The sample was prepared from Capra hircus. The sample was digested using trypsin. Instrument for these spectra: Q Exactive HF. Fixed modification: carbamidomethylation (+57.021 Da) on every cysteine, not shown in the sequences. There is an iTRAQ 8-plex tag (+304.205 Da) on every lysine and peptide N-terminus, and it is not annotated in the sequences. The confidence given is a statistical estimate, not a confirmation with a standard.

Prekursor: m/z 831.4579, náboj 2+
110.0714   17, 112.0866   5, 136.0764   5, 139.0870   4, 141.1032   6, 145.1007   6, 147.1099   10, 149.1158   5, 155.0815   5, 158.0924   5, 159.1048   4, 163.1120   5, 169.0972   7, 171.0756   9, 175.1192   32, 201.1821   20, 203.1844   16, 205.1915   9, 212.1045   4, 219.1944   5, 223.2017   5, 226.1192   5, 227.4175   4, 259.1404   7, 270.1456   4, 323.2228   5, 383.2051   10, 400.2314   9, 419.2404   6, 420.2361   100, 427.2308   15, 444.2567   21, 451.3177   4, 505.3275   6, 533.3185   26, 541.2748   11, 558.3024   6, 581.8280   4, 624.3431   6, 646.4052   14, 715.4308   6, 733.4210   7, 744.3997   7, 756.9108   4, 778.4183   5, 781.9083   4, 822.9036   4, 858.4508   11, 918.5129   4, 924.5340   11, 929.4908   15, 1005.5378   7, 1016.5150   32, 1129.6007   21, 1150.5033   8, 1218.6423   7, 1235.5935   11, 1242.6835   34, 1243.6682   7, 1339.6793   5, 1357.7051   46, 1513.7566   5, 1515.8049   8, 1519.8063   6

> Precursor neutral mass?
Take the m/z, subtract 1.00728, multiply what remains by 2, and you get 1660.901 Da.

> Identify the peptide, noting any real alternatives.
- DLLSANSVNPATR	99%

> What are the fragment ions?
175.1192 y1, 444.2567 y4, 558.3024 y5, 744.3997 y7, 858.4508 y8, 929.4908 y9, 1016.5150 y10, 1129.6007 y11, 1242.6835 y12, 420.2361 b1, 533.3185 b2, 646.4052 b3, 918.5129 b6, 1005.5378 b7, 1218.6423 b9, 158.0924 y1-NH3, 259.1404 y2-NH3, 427.2308 y4-NH3, 541.2748 y5-NH3, 715.4308 b4-H2O, 505.3275 a2, 141.1032 internal-PA-CO, 169.0972 internal-PA, 212.1045 internal-NP, 270.1456 internal-PAT, 112.0866 imm(R-NH3)

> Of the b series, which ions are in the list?
b1, b2, b3, b6, b7 and b9.

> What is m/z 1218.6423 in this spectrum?
The ion b9 accounts for m/z 1218.6423: the first 9 residues (DLLSANSVN), charge 1+.

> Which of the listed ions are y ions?
y1, y4, y5, y7, y8, y9, y10, y11 and y12.